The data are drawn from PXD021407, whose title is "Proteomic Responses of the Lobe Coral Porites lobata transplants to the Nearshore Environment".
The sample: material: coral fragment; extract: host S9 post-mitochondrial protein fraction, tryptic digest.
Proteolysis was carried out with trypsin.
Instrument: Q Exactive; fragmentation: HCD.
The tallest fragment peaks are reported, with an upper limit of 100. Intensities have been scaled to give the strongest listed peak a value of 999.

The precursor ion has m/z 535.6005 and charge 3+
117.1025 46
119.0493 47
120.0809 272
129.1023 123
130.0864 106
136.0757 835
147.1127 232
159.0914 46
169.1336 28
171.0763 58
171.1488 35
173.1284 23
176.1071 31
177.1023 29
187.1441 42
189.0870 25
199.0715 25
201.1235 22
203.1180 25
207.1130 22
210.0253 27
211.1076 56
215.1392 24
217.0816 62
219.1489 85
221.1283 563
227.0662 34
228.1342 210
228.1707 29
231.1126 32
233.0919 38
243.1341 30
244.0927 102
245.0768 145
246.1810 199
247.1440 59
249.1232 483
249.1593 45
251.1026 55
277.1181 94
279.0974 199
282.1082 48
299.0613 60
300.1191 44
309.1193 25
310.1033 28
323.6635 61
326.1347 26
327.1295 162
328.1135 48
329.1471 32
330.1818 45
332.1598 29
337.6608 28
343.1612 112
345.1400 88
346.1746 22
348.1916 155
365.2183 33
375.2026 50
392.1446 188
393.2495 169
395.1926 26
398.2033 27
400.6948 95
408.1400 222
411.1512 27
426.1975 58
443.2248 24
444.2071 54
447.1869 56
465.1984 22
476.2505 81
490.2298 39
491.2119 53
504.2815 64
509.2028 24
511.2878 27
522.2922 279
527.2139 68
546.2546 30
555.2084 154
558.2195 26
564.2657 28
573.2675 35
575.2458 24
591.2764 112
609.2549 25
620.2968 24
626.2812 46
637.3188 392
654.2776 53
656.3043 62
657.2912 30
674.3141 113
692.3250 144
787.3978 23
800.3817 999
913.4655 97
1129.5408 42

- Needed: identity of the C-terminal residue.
  Lysine (K)

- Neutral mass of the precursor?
  1603.780 Da, calculated as (m/z − 1.00728) × 3.

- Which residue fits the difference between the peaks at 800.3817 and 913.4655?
  For a gap of 113.0838, the match is leucine or isoleucine (L/I), with residue mass 113.0841.

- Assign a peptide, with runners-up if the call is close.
  TFVQDTIYDEFVK - 0.99

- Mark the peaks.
  F immonium at 120.08; y1-H2O at 129.10; y1-NH3 at 130.09; Y immonium at 136.08; y1 at 147.11; int. TI-CO at 187.14; int. DT-CO at 189.09; int. DT-H2O at 199.07; int. TI at 215.14; int. DT at 217.08; int. FV-CO at 219.15; a2 at 221.13; int. DE-H2O at 227.07; int. VQ at 228.13; y2-H2O at 228.17; b2-H2O at 231.11; int. QD at 244.09; int. DE at 245.08; y2 at 246.18; int. FV at 247.14; b2 at 249.12; int. YD-CO at 251.10; int. EF at 277.12; int. YD at 279.10; int. QDT-H2O at 327.13; b3-H2O at 330.18; int. VQD at 343.16; int. QDT at 345.14; b3 at 348.19; int. FVQ at 375.20; int. DEF at 392.14; y3 at 393.25; y6++ at 400.69; int. YDE at 408.14; int. VQDT at 444.21; b4 at 476.25; int. FVQD at 490.23; int. DEFV at 491.21; y4-H2O at 504.28; y4 at 522.29; int. YDEF at 555.21; b5-H2O at 573.27; b5 at 591.28; y5-NH3 at 620.30; y5 at 637.32; b6-H2O at 674.31; b6 at 692.33; b7-H2O at 787.40; y6 at 800.38; y7 at 913.47; y9 at 1129.54

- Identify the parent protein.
  Aldehyde dehydrogenase domain-containing protein (PLOB_00020019, A0ABN8RKQ5), residues 304 to 316 (other genes whose proteins hold it: 1).

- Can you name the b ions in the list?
  b2, b3, b4, b5 and b6.

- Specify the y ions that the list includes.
  y1, y2, y3, y4, y5, y6, y7 and y9.

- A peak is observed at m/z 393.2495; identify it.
  The identity of the m/z 393.2495 peak is y3: the last 3 residues (FVK), charge 1+.